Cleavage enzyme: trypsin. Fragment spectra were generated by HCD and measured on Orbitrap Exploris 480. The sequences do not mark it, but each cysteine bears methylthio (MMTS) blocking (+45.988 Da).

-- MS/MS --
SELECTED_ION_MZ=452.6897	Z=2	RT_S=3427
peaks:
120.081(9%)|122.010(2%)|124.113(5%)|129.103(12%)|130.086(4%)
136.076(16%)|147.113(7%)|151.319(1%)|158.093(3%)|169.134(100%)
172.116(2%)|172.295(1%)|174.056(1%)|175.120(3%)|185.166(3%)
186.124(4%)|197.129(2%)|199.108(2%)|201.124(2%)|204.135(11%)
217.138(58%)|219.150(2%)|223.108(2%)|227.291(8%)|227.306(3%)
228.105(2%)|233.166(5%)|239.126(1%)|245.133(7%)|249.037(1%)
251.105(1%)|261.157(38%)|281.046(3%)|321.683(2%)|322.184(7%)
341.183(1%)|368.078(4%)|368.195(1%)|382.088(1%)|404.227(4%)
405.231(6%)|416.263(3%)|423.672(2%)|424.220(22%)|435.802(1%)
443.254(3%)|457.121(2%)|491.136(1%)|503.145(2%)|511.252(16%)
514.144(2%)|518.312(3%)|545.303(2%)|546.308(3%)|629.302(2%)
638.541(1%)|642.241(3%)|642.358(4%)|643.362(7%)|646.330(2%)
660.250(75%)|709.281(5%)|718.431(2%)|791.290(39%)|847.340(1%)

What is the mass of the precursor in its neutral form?
Neutral mass: 903.365 Da; formula: (m/z − 1.00728) × 2.

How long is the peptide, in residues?
8 residues.

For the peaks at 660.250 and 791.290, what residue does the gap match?
Between the peaks lies a gap of 131.040, matching methionine (M), for which the residue mass is 131.040.

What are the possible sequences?
1. LMCSYGGK	confident, 99%

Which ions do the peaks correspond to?
147.113 = y1, 204.135 = y2, 261.157 = y3, 424.220 = y4, 511.252 = y5, 660.250 = y6, 791.290 = y7, 245.133 = b2, 129.103 = y1-H2O, 130.086 = y1-NH3, 186.124 = y2-H2O, 642.241 = y6-H2O, 217.138 = a2, 223.108 = internal SY-CO, 251.105 = internal SY, 281.046 = internal MC, 368.078 = internal MCS, 457.121 = internal CSYG, 136.076 = Imm-Y

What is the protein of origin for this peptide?
Gb|AAD14519.1 (At5g09620, Q9LXC6), residues 42 to 49 (other genes whose proteins hold it: 1).